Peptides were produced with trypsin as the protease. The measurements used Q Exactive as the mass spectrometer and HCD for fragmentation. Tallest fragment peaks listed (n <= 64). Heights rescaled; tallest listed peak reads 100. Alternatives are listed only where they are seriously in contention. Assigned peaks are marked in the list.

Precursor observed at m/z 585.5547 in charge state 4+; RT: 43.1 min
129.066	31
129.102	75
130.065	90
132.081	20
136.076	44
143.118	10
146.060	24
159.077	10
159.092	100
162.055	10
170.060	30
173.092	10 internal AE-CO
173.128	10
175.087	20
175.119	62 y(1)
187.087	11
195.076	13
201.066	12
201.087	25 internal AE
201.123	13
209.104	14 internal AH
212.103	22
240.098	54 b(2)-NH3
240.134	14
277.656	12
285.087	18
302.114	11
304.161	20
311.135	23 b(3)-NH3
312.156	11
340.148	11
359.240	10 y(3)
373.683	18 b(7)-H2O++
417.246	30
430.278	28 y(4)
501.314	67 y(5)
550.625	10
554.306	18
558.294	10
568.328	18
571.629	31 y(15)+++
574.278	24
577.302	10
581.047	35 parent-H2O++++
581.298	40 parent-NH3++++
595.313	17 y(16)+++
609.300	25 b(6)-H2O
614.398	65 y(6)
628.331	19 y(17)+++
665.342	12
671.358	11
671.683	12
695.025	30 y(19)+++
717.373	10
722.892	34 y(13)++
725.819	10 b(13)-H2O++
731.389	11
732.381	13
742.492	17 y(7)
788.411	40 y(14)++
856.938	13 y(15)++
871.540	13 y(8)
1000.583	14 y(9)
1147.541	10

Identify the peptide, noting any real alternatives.
QQAEVAHMSQTQEEKLAAALR (0.99)

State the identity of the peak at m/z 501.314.
That's y(5) at m/z 501.314, in other words the last 5 residues (AAALR), charge 1+.

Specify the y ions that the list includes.
y1, y3, y4, y5, y6, y7, y8, y9, y13, y14, y15, y16, y17 and y19.

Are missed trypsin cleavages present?
1 missed, following K15.

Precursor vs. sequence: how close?
We calculate m/z 585.5498, so the error is +8.4 ppm.